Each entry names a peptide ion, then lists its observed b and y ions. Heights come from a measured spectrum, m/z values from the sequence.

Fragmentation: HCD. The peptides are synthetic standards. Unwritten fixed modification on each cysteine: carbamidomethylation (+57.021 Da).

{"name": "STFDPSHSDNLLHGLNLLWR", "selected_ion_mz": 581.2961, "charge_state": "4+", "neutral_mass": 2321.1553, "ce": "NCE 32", "mz": [175.119, 189.087, 450.266, 504.791, 563.306, 592.316, 624.667, 663.010, 701.409, 712.032, 775.926, 844.455, 871.515, 887.971, 936.497, 1008.574], "intensity": [0.19, 0.30, 0.18, 0.35, 0.27, 0.16, 1.00, 0.22, 0.17, 0.36, 0.18, 0.16, 0.56, 0.16, 0.24, 0.24], "assignment": ["y1+", "b2+", "y11+++", "y8++", "y14+++", "y15+++", "y16+++", "y17+++", "y5+", "y18+++", "y13++", "y14++", "y7+", "y15++", "y16++", "y8+"]}

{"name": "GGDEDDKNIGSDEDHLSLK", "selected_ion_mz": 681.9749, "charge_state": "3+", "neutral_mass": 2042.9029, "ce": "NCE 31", "mz": [115.050, 147.113, 230.077, 260.197, 299.190, 347.229, 356.703, 359.120, 416.159, 460.313, 474.147, 478.738, 522.254, 550.765, 589.174, 597.372, 602.242, 607.307, 712.399, 717.269, 728.376, 785.889, 792.806, 831.312, 841.441, 843.402, 849.348, 892.864, 907.924, 944.396, 956.468, 965.437, 1001.417, 1043.500, 1100.522, 1213.606, 1447.546], "intensity": [0.30, 0.74, 0.67, 0.22, 0.19, 0.56, 0.15, 0.14, 0.11, 0.29, 0.14, 0.28, 0.40, 0.57, 0.16, 0.39, 0.08, 0.13, 0.36, 0.33, 0.27, 0.28, 0.20, 1.00, 0.30, 0.51, 0.20, 0.19, 0.30, 0.28, 0.37, 0.18, 0.15, 0.51, 0.97, 0.08, 0.08], "assignment": ["b2+", "y1+", "b3+", "y2+", "y5++", "y3+", "y6++", "b4+", "b8++", "y4+", "b5+", "y8++", "y9++", "y10++", "b6+", "y5+", "b12++", "y11++", "y6+", "b7+", "y13++", "y14++", "b15++", "b8+", "y7+", "y15++", "b16++", "b17++", "y16++", "b9+", "y8+", "y17++", "b10+", "y9+", "y10+", "y11+", "b14+"]}

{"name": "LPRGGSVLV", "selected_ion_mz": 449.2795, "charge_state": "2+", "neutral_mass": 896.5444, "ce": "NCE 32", "mz": [118.086, 211.144, 231.170, 284.664, 334.198, 367.245, 390.740, 392.737, 424.267, 481.288, 568.320, 667.389, 687.415, 780.473, 784.468], "intensity": [0.19, 0.01, 0.15, 0.01, 0.02, 0.02, 0.01, 0.09, 0.01, 0.01, 0.17, 1.00, 0.08, 0.28, 0.06], "assignment": ["y1+", "b2+", "y2+", "b6++", "b7++", "b3+", "b8++", "y8++", "b4+", "b5+", "b6+", "b7+", "y7+", "b8+", "y8+"]}

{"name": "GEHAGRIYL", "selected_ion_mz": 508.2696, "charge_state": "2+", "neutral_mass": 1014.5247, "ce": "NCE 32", "mz": [132.102, 187.071, 295.165, 304.649, 324.130, 361.191, 395.167, 408.249, 415.238, 442.722, 479.759, 564.350, 608.290, 621.372, 692.409, 721.374, 829.468, 884.437], "intensity": [0.04, 0.04, 0.07, 0.13, 0.29, 0.08, 0.07, 0.01, 0.97, 0.08, 0.02, 0.02, 0.06, 0.48, 1.00, 0.05, 0.20, 0.02], "assignment": ["y1+", "b2+", "y2+", "b6++", "b3+", "b7++", "b4+", "y3+", "y7++", "b8++", "y8++", "y4+", "b6+", "y5+", "y6+", "b7+", "y7+", "b8+"]}

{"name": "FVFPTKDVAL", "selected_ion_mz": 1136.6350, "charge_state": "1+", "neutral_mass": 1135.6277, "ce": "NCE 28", "mz": [203.139, 247.144, 394.213, 491.265, 545.329, 592.313, 646.377, 720.408, 743.430, 835.435, 890.498, 934.503, 1005.540], "intensity": [0.03, 0.50, 0.18, 0.05, 0.41, 0.05, 0.05, 0.06, 1.00, 0.84, 0.52, 0.64, 0.28], "assignment": ["y2+", "b2+", "b3+", "b4+", "y5+", "b5+", "y6+", "b6+", "y7+", "b7+", "y8+", "b8+", "b9+"]}

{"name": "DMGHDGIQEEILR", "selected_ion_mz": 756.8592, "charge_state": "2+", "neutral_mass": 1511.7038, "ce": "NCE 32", "mz": [175.119, 247.075, 288.203, 304.096, 401.287, 441.155, 530.330, 556.182, 605.315, 613.203, 633.826, 659.372, 699.346, 726.288, 787.431, 900.515, 957.536, 983.389, 1072.563, 1112.431, 1209.622, 1225.515, 1266.644, 1338.599], "intensity": [0.23, 0.05, 0.07, 0.01, 0.10, 0.26, 0.12, 0.24, 0.60, 0.11, 0.39, 0.15, 0.26, 0.13, 0.39, 0.13, 0.84, 0.04, 1.00, 0.07, 0.07, 0.05, 0.13, 0.02], "assignment": ["y1+", "b2+", "y2+", "b3+", "y3+", "b4+", "y4+", "b5+", "y10++", "b6+", "y11++", "y5+", "y12++", "b7+", "y6+", "y7+", "y8+", "b9+", "y9+", "b10+", "y10+", "b11+", "y11+", "b12+"]}

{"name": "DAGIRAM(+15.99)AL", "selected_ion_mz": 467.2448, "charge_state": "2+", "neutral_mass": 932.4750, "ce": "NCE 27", "mz": [132.102, 187.071, 203.139, 244.093, 577.313, 731.350, 747.418, 802.388], "intensity": [0.47, 0.49, 0.34, 0.17, 0.25, 0.33, 1.00, 0.35], "assignment": ["y1+", "b2+", "y2+", "b3+", "y5+", "b7+", "y7+", "b8+"]}